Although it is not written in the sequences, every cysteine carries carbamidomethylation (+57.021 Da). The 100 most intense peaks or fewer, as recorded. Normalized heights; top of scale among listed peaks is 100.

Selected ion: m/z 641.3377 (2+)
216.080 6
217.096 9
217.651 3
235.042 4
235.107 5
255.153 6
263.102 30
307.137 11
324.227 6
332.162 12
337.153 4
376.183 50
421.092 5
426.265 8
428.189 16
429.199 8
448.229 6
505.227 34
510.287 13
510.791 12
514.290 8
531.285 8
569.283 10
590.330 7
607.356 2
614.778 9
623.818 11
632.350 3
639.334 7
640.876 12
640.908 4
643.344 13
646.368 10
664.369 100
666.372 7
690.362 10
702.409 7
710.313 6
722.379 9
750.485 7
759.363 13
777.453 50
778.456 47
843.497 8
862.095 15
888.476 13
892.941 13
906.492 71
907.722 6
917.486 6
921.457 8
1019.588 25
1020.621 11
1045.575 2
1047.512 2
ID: DFLELGELFAK
Confidence: almost certain, 99%
Close rivals: none in contention
Mods: none; Calculated monoisotopic mass: 1280.6653 Da; Error: -3.4 ppm; Intensity explained: 61%; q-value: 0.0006; Residues the ladder does not order: D1-F2, E7-K11
Explained peaks: [(607.356, "y5"), (664.369, "y6"), (777.453, "y7"), (906.492, "y8"), (1019.588, "y9"), (510.287, "y9++"), (263.102, "b2"), (376.183, "b3"), (505.227, "b4"), (590.330, "y5-NH3"), (646.368, "y6-H2O"), (888.476, "y8-H2O"), (235.107, "a2"), (429.199, "int ELGE"), (510.791, "y9++ M+1"), (778.456, "y7 M+1")]

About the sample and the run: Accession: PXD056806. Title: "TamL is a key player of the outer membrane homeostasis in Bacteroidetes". Organism: Flavobacterium johnsoniae. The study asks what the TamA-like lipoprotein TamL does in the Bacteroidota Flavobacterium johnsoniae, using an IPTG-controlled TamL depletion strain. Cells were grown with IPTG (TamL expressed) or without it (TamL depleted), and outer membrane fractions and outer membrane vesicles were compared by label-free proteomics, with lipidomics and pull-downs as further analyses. Experimental condition: medium: CYE medium. Protein cleavage by trypsin. The spectra were recorded on timsTOF Pro.